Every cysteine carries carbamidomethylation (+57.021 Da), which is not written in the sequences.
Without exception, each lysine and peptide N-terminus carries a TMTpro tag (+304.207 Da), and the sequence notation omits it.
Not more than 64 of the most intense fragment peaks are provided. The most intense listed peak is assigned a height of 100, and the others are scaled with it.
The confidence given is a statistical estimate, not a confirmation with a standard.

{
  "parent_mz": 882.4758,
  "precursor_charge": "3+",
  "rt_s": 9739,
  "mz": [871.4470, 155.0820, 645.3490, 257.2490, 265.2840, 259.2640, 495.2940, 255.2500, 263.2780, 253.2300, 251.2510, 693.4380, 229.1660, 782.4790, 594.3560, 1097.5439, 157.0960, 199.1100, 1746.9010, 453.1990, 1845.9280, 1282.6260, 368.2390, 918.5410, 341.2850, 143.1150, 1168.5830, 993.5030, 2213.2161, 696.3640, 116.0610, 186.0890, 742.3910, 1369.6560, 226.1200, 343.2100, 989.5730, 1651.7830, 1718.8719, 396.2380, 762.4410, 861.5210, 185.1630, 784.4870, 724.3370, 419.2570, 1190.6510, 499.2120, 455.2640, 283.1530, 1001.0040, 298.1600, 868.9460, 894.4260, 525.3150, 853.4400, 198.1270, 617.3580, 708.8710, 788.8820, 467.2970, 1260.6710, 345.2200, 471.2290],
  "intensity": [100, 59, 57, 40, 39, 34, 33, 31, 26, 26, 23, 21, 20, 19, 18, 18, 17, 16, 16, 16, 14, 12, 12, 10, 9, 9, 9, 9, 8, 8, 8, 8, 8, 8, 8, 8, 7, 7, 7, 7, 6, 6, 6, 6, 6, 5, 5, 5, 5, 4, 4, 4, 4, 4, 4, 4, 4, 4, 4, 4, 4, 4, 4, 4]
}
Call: GGPEPEPEAGGSPQGLVPGIVGAVVA, probability 90%
Modified residues: only the fixed ones; Monoisotopic mass: 2644.4033 Da; Precursor mass error: +0.9 ppm; Share of listed intensity explained: 35%; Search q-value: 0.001; Protein match: CD99 antigen (Cd99, A0A8C2QI94); Neutral mass: 2644.406 Da; Peptide ends: one end was not made by the enzyme; Order not fixed by the main ion series: G1-G2, P3-E4, P5-E6, P7-E8, P13-G15, L16-V17, P18-A26
Labelled peaks:
* 871.45 = b6
* 645.35 = b4
* 495.29 = int PQGLV
* 782.48 = y9
* 1097.54 = b8
* 453.20 = int PEPE
* 1845.93 = b17-H2O
* 1282.63 = b11
* 1168.58 = b9
* 186.09 = int AGG
* 1369.66 = b12
* 1651.78 = b15
* 419.26 = b2
* 499.21 = int PEAGGS
* 853.44 = b6-H2O
* 617.36 = a4

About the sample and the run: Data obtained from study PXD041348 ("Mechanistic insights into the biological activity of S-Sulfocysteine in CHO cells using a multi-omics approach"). Sample from Cricetulus griseus. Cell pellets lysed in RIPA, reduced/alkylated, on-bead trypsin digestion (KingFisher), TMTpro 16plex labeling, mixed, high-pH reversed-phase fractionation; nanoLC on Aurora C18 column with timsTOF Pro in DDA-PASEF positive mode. The sample: run type: fraction series; strain: CHO-K1 GS; material: cells; extract: tryptic peptides, high pH reversed-phase fraction; fraction: fraction 2. Protease: trypsin. Source instrument: timsTOF Pro.